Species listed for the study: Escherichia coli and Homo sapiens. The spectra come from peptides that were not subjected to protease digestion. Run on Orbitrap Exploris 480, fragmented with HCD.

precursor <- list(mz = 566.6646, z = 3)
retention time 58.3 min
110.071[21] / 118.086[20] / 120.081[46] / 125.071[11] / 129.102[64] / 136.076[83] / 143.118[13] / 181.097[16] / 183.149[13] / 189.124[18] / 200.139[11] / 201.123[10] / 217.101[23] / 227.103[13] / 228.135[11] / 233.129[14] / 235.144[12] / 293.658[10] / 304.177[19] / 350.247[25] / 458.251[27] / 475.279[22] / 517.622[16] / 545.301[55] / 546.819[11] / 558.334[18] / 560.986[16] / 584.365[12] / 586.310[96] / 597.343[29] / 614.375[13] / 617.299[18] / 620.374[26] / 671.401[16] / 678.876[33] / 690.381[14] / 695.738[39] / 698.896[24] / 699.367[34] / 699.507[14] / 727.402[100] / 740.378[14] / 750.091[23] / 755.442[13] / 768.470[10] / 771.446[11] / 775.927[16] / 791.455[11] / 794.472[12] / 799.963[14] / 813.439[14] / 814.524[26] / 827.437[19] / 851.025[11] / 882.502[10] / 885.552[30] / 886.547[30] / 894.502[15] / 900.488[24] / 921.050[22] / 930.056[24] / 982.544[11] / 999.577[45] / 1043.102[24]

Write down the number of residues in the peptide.
Number of residues: 15.

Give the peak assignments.
y1 +V	118.086
y2 +A	189.124
y6 2+	350.247
y8 +AD	885.552
y14 2+	771.446
b2 +RF	304.177
b4 +PG	458.251
b5 +Q	586.310
b5 2+	293.658
b7 +LN	813.439
b12 2+	698.896
b13 2+ +L	755.442
b12-NH3 2+	690.381
prec-NH3 3+	560.986
imm F	120.081

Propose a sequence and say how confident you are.
RFPGQLNADLRKLAV (0.99)

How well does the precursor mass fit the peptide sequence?
Using the theoretical m/z of 566.6652, one obtains an error of -1.0 ppm.

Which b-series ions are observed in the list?
b2, b4, b5, b7, b12 and b13.

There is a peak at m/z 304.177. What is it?
For m/z 304.177, the assignment is b2: the first 2 residues (RF), charge 1+.

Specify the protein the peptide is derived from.
Tubulin beta-3 chain (TUBB3, Q13509, Homo sapiens), residues 241 to 255; number of other genes with the same peptide: 9.